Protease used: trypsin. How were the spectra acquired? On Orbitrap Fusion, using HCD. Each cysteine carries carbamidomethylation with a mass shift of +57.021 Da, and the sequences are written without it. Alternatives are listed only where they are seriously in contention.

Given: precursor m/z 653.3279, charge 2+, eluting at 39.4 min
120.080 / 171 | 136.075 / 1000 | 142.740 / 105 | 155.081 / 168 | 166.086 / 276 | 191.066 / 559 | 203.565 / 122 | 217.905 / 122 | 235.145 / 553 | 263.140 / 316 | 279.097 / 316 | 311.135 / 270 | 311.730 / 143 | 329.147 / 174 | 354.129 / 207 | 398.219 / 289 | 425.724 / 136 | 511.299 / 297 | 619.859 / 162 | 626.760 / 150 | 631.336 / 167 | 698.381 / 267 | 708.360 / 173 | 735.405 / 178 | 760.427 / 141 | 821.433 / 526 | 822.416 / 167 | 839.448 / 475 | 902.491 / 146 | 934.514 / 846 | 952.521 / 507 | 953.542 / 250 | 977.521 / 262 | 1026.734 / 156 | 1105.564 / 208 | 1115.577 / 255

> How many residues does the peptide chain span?
11 amino acid residues.

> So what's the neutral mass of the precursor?
It is 1304.641 Da, since (m/z − 1.00728) × 2 gives that value.

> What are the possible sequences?
EAQLFHILYDG
ID confidence: firm, 99%

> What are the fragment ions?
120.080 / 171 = imm F | 136.075 / 1000 = imm Y | 142.740 / 105 = unknown | 155.081 / 168 = unknown | 166.086 / 276 = unknown | 191.066 / 559 = y2+ | 203.565 / 122 = unknown | 217.905 / 122 = unknown | 235.145 / 553 = unknown | 263.140 / 316 = unknown | 279.097 / 316 = internal-YD | 311.135 / 270 = b3-H2O+ | 311.730 / 143 = unknown | 329.147 / 174 = b3+ | 354.129 / 207 = y3+ | 398.219 / 289 = internal-LFH | 425.724 / 136 = unknown | 511.299 / 297 = unknown | 619.859 / 162 = unknown | 626.760 / 150 = unknown | 631.336 / 167 = unknown | 698.381 / 267 = unknown | 708.360 / 173 = b6-H2O+ | 735.405 / 178 = unknown | 760.427 / 141 = unknown | 821.433 / 526 = b7-H2O+ | 822.416 / 167 = b7-NH3+ | 839.448 / 475 = b7+ | 902.491 / 146 = unknown | 934.514 / 846 = b8-H2O+ | 952.521 / 507 = b8+ | 953.542 / 250 = unknown | 977.521 / 262 = y8+ | 1026.734 / 156 = unknown | 1105.564 / 208 = y9+ | 1115.577 / 255 = b9+

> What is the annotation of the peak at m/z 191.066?
Peak at m/z 191.066, assigned y2+: the last 2 residues (DG), charge 1+.

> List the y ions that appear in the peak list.
y2, y3, y8 and y9.